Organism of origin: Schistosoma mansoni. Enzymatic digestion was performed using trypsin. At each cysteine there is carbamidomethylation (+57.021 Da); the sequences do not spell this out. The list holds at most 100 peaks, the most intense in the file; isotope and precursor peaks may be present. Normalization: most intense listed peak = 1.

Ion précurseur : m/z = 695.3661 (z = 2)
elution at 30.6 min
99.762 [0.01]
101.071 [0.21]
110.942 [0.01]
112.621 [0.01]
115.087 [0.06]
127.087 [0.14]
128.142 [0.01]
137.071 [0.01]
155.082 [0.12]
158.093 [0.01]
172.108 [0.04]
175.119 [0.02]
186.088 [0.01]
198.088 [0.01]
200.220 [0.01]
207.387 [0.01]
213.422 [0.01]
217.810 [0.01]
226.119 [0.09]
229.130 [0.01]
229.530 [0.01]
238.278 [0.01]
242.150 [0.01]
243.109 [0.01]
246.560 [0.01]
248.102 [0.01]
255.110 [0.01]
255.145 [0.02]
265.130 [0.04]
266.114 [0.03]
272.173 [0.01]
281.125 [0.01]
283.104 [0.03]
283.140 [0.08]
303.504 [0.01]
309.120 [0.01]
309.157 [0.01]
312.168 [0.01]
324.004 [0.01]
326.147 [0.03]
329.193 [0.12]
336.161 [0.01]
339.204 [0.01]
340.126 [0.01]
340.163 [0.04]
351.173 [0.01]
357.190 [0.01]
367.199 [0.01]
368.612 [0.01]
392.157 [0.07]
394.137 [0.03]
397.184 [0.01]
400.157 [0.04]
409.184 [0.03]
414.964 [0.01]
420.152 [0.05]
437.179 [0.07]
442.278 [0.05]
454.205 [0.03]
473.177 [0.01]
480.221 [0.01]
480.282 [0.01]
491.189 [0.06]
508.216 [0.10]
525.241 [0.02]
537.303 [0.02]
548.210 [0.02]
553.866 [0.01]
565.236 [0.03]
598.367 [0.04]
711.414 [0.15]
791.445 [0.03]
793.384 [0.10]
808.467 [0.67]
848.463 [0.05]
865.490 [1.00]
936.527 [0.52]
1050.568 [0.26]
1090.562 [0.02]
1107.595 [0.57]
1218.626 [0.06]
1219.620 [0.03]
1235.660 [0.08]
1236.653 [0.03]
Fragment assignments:
175.119 y1+ +R
272.173 y2+ +P
329.193 y3+ +G
442.278 y4+ +I
598.367 y6+ +GV
711.414 y7+ +P(ox)
808.467 y8+ +P
865.490 y9+ +G
936.527 y10+ +A
1050.568 y11+ +N
1107.595 y12+ +G
1235.660 y13+ +Q
155.082 b2+ +GP
283.140 b3+ +Q
340.163 b4+ +G
454.205 b5+ +N
525.241 b6+ +A
158.093 y1-NH3+
312.168 y3-NH3+
791.445 y8-NH3+
848.463 y9-NH3+
1090.562 y12-NH3+
1218.626 y13-NH3+
137.071 b2-H2O+
265.130 b3-H2O+
266.114 b3-NH3+
437.179 b5-NH3+
508.216 b6-NH3+
565.236 b7-NH3+
127.087 a2+
255.145 a3+
186.088 int. QG
226.119 int. PQ
243.109 int. GNA
367.199 int. PP(ox)GV
397.184 int. PQGN
480.282 int. PP(ox)GVI
537.303 int. PP(ox)GVIG
101.071 imm(Q)
1219.620 y13-NH3+ 13C
1236.653 y13+ 13C
Leading candidate: GPQGNAGPP(ox)GVIGPR
Estimated confidence: very likely
PTMs: oxidation on P9; Monoisotopic mass: 1388.7161 Da; Share of listed intensity explained: 86%; Precursor neutral mass: 1388.718 Da; Order taken from the database: G1-P2, G10-V11